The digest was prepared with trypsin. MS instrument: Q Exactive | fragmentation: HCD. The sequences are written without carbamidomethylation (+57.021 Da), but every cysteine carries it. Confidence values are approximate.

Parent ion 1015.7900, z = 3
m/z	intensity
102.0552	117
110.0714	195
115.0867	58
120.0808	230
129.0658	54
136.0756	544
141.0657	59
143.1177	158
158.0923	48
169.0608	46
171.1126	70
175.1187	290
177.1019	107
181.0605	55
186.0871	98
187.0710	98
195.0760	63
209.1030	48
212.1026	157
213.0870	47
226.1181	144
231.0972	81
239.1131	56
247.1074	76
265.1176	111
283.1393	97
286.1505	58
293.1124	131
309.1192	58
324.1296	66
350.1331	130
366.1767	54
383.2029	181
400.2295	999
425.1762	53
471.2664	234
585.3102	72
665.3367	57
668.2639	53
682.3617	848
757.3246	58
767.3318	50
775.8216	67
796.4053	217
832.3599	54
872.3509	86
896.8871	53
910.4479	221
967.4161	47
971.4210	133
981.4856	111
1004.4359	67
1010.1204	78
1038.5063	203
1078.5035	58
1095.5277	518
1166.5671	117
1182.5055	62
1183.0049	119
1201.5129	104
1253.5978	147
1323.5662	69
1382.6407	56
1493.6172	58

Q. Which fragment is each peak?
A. immonium E = 102.0552; immonium H = 110.0714; immonium F = 120.0808; internal AG = 129.0658; immonium Y = 136.0756; internal GL-28 = 143.1177; y(1)-17 = 158.0923; internal GE-18 = 169.0608; internal GL = 171.1126; y(1) = 175.1187; a(2) = 177.1019; internal AN = 186.0871; internal GE = 187.0710; internal HA = 209.1030; internal NP = 212.1026; internal ET-18 = 213.0870; internal PQ = 226.1181; internal ET = 231.0972; internal TH = 239.1131; internal EY-28 = 265.1176; internal PNA = 283.1393; y(2)-17 = 286.1505; internal EY = 293.1124; internal HAD = 324.1296; internal YEG = 350.1331; y(3)-17 = 383.2029; y(3) = 400.2295; internal GETH = 425.1762; y(4) = 471.2664; y(5) = 585.3102; y(6)-17 = 665.3367; y(6) = 682.3617; b(8) = 757.3246; b(15)^2 = 775.8216; y(7) = 796.4053; b(16)^2 = 832.3599; b(9) = 872.3509; b(17)^2 = 896.8871; y(8) = 910.4479; b(10) = 971.4210; y(9) = 981.4856; b(20)^2 = 1004.4359; prec-17^3 = 1010.1204; y(10) = 1038.5063; y(11)-17 = 1078.5035; y(11) = 1095.5277; y(12) = 1166.5671; b(24)^2 = 1182.5055; b(24)^2 isotope = 1183.0049; b(12) = 1201.5129; y(13) = 1253.5978; b(27)^2 = 1323.5662; y(14) = 1382.6407; b(14) = 1493.6172

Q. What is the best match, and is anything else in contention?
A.
  GFGGETHADVTEYEGLESAGGANNPNAPQR: 0.99

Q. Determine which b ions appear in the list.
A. b8, b9, b10, b12, b14, b15, b16, b17, b20, b24 and b27.

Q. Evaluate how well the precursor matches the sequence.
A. By calculation the m/z is 1015.7905, which means an error of -0.5 ppm.

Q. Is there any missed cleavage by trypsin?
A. Count: 0.

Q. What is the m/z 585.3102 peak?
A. m/z 585.3102 corresponds to y(5), i.e. the last 5 residues (NAPQR), charge 1+.